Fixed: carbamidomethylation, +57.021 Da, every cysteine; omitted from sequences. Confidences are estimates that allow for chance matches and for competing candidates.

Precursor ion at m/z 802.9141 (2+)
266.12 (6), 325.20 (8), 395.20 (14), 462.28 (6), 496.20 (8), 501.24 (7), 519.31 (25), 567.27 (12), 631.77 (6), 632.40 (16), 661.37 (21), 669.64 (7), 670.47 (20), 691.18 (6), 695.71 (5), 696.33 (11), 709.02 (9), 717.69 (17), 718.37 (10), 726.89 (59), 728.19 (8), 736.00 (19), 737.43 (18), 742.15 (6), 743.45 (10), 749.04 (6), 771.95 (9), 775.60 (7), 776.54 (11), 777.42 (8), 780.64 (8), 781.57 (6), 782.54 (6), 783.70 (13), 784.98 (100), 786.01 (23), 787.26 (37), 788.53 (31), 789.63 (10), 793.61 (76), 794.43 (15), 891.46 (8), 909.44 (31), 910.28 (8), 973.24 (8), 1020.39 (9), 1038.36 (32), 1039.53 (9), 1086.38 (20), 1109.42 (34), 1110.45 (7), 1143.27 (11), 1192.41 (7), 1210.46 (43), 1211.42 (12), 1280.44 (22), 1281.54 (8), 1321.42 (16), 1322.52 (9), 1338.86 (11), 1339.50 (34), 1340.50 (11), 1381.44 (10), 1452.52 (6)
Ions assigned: 325.20 is y3 | 462.28 is y4 | 519.31 is y5 | 909.44 is y8 | 1038.36 is y9 | 1109.42 is y10 | 1210.46 is y11 | 1339.50 is y12 | 670.47 is y12²⁺ | 737.43 is y13²⁺ | 266.12 is b2 | 395.20 is b3 | 496.20 is b4 | 567.27 is b5 | 696.33 is b6 | 973.24 is b8 | 1086.38 is b9 | 1143.27 is b10 | 1280.44 is b11 | 1381.44 is b12 | 691.18 is b12²⁺ | 1452.52 is b13 | 726.89 is b13²⁺ | 501.24 is y5-H2O | 891.46 is y8-H2O | 1020.39 is y9-H2O | 1192.41 is y11-H2O | 1321.42 is y12-H2O | 661.37 is y12-H2O²⁺ | 793.61 is parent-H2O²⁺ | 910.28 is y8+i | 1039.53 is y9+i | 1110.45 is y10+i | 1211.42 is y11+i | 1281.54 is b11+i | 1340.50 is y12+i
Best candidate: MK[Label:13C(6)]ETAENYLGHTAK[Label:13C(6)] (prob. 99%)
Modified residues: a heavy SILAC label on K2 and a heavy SILAC label on K14
Calculated mass: 1603.8067 Da
Precursor mass error: +4.3 ppm
Explained intensity: 60%
From protein: Stress-70 protein, mitochondrial (Hspa9, P38647)
Organism: Mus musculus
Order not fixed by the main ion series: N7-Y8

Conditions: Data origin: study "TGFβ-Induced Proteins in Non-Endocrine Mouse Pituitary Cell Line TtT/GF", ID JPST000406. The sample derives from Mus musculus. Conditions of this sample: strain: TtT/GF; material: cultured cells; silac mix: vehicle (light) and SB431542 TGFβ receptor I inhibitor (heavy); fraction: fraction 14. The digestion used trypsin. The spectra were recorded on LTQ Orbitrap. Fragment tolerance: 0.5 m/z.